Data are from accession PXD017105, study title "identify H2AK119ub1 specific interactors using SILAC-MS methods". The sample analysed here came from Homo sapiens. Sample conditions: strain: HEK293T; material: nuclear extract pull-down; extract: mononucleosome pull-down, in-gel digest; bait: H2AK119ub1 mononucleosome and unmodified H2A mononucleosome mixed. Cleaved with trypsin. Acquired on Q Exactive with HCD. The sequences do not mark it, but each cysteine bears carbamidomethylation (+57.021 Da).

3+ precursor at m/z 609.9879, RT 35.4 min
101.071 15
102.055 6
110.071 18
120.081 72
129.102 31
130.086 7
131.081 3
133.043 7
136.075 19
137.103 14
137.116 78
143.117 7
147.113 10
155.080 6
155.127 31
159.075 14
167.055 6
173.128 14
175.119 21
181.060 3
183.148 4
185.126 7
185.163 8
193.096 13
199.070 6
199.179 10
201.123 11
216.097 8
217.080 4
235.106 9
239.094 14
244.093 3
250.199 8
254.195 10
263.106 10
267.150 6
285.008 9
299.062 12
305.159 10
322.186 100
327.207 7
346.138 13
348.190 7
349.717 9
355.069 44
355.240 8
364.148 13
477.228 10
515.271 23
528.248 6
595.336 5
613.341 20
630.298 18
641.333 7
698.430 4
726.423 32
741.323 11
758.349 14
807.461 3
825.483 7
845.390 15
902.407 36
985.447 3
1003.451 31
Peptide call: LK(+8)ESFLVTGSQDCTVK(+8) (confident, 99%)
Mods: a heavy SILAC label on K2 and a heavy SILAC label on K16 | Elemental formula: C66[13C]12H130N16[15N]4O27S | Error: -0.0 ppm | Protein: Transducin beta-like protein 3 (TBL3, Q12788) | Protein positions: 432-447 | Order not fixed by the main ion series: L1-K2, E3-F5
Annotation: [(101.071, "imm Q"), (102.055, "imm E"), (120.081, "imm F"), (133.043, "imm C(cam)"), (137.116, "y1-H2O"), (155.127, "y1"), (250.199, "b2"), (254.195, "y2"), (346.138, "int. ESF-H2O"), (348.190, "int. SFL"), (355.240, "y3"), (364.148, "int. ESF"), (477.228, "int. ESFL"), (515.271, "y4"), (595.336, "b5-H2O"), (613.341, "b5"), (630.298, "y5"), (698.430, "a6"), (726.423, "b6"), (741.323, "y6-NH3"), (758.349, "y6"), (825.483, "b7"), (845.390, "y7"), (902.407, "y8"), (985.447, "y9-H2O"), (1003.451, "y9")]